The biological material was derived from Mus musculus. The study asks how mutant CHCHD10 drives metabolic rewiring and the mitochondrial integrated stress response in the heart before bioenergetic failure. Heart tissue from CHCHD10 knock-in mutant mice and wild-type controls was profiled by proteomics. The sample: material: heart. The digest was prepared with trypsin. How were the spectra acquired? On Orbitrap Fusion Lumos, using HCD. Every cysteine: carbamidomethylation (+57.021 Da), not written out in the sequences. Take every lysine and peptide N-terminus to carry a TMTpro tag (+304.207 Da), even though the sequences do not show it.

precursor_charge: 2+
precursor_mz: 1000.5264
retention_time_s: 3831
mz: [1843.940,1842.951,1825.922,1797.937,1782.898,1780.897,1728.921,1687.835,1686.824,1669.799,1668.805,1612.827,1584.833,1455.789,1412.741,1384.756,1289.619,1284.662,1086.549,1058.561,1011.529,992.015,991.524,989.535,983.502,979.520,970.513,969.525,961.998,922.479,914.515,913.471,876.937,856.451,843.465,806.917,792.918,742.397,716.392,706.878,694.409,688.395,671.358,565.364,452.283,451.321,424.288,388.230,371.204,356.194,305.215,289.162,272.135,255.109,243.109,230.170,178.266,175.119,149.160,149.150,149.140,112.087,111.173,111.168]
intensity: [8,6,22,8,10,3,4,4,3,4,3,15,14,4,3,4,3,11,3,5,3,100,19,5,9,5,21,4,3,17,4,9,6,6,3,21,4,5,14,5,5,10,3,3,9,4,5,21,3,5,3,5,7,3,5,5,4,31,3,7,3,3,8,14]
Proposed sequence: FLEQQNAALAAEVNR, carrying a sodium ion in place of a proton (+21.982 Da) at an undetermined site
Confidence: 90%
Protein: Desmin (Des, P31001); Protein's organism: Mus musculus; Neutral mass: 1999.038 Da
Interpreted peaks:
m/z 112.087: immonium R-NH3
m/z 175.119: y1
m/z 243.109: internal QN
m/z 272.135: y2-NH3
m/z 289.162: y2
m/z 305.215: whole tag
m/z 371.204: y3-NH3
m/z 388.230: y3
m/z 424.288: a1
m/z 452.283: b1
m/z 565.364: b2
m/z 688.395: a3
m/z 716.392: b3
m/z 843.465: y8
m/z 914.515: y9
m/z 991.524: prec-H2O^2
m/z 992.015: prec-NH3^2
m/z 1011.529: y10-NH3
m/z 1058.561: a6
m/z 1086.549: b6
m/z 1284.662: y12
m/z 1384.756: a10
m/z 1412.741: b10
m/z 1584.833: a12
m/z 1612.827: b12
m/z 1797.937: a14
m/z 1825.922: b14